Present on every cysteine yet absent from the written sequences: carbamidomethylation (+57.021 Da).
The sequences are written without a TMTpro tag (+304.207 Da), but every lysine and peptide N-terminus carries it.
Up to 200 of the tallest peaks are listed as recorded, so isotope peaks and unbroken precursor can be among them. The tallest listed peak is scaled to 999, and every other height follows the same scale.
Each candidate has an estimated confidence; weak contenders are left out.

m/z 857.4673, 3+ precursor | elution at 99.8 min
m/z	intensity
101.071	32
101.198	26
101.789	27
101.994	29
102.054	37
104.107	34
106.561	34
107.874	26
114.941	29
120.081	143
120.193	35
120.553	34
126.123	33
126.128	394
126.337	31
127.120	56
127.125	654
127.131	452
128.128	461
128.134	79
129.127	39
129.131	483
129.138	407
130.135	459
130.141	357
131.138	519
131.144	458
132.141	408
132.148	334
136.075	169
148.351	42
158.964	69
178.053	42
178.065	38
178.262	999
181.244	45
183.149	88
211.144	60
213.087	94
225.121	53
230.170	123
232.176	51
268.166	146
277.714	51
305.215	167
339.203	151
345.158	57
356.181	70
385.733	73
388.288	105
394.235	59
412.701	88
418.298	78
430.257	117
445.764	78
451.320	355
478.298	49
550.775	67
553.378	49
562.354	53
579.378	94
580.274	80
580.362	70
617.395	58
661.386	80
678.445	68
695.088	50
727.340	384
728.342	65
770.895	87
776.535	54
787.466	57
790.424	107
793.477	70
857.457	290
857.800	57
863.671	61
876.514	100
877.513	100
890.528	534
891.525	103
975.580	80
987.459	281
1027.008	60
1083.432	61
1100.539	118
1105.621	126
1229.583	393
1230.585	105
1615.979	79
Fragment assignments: 451.320 y1 +K, 579.378 y2 +Q, 678.445 y3 +V, 793.477 y4 +D, 890.528 y5 +P, 445.764 y5²⁺, 580.274 b2 +DC, 727.340 b3 +F, 987.459 b5 +PY, 1100.539 b6 +L, 1229.583 b7 +E, 562.354 y2-NH3, 268.166 PLG internal, 339.203 PLGA internal, 101.071 Q immonium, 102.054 E immonium, 120.081 F immonium, 136.075 Y immonium, 305.215 tag ion, 126.123 tag reporter, 126.128 tag reporter, 127.120 tag reporter, 127.125 tag reporter, 127.131 tag reporter, 128.128 tag reporter, 128.134 tag reporter, 129.127 tag reporter, 129.131 tag reporter, 129.138 tag reporter, 130.135 tag reporter, 130.141 tag reporter, 131.138 tag reporter, 131.144 tag reporter, 132.141 tag reporter, 132.148 tag reporter, 728.342 b3 isotope, 891.525 y5 isotope, 1230.585 b7 isotope
Peptide call: DCFPYLEPLGAIPDVQK
Match probability: 0.99
Elemental formula: C106[13C]14H186N22[15N]4O33S | Precursor error: +2.1 ppm | Matched intensity: 67% | Bond coverage: 10 of 16 | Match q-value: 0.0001 | Protein match: Inactive phospholipase C-like protein 1 (Plcl1, Q3USB7) | Species: Mus musculus | Measured neutral mass: 2569.380 Da | Order not shown by the fragments: D1-C2, P4-Y5, P8-I12

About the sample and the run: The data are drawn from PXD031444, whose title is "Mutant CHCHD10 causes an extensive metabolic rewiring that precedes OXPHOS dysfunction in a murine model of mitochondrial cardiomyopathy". The sample was sourced from Mus musculus. Digestion protease: trypsin. Fragmentation: HCD; instrument: Orbitrap Fusion Lumos.